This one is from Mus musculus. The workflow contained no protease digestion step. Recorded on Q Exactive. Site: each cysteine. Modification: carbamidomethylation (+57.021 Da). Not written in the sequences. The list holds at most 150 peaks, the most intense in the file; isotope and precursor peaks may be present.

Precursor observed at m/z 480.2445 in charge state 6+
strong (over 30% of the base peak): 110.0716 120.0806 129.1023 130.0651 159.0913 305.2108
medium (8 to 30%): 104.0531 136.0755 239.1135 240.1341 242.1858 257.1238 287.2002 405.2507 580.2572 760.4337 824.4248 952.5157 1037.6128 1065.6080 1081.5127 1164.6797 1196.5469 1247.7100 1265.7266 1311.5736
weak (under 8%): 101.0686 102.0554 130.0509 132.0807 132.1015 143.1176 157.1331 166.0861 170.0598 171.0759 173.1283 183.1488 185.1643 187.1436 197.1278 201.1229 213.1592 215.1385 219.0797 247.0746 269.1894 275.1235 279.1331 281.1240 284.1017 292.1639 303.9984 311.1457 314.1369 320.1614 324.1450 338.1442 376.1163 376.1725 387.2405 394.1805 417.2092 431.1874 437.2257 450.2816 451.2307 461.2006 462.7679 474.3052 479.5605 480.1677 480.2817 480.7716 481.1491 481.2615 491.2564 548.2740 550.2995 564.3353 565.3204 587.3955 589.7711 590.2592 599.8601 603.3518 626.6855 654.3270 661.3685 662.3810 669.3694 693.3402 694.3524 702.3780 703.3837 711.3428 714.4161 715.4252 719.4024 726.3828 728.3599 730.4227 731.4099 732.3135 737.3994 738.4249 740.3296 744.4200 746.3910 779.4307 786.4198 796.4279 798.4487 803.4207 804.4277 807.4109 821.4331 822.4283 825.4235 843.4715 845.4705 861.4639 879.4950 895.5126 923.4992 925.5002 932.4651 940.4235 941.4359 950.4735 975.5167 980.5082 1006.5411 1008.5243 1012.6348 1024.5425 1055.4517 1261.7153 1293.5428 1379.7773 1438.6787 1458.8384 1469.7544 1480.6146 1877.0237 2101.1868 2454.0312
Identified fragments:
- y2, 257.12
- y3, 394.18
- y4, 580.26
- y5, 693.34
- y6, 821.43
- y7, 950.47
- y8, 1081.51
- y9, 1196.55
- y10, 1311.57
- b2, 242.19
- b3, 405.25
- b6, 744.42
- b10, 1164.68
- b11, 1265.73
- b12, 1379.78
- y1-H2O, 102.06
- y2-H2O, 239.11
- y3-H2O, 376.17
- y6-H2O, 803.42
- y7-H2O, 932.47
- y9-H2O^2, 589.77
- y9-NH3^2, 590.26
- y10-H2O, 1293.54
- y11-NH3, 1480.61
- y11-H2O^2, 740.33
- b3-H2O, 387.24
- b11-H2O, 1247.71
- int DME, 376.12
- int IWH, 437.23
- int WHH, 461.20
- int KIWH, 565.32
- imm M, 104.05
- imm H, 110.07
- imm Y, 136.08
- imm W, 159.09
- y6-H2O isotope, 804.43
Shortlist: {"LKYPIEHGIITNWDDMEKIWHHT": 0.99}
Chemical formula: C133H194N34O36S
Precursor mass error: +4.1 ppm
Backbone bonds with an ion: 15 of 22
Precursor neutral mass: 2875.423 Da
Order not shown by the fragments: L1-K2, P4-E6, H7-I10, H22-T23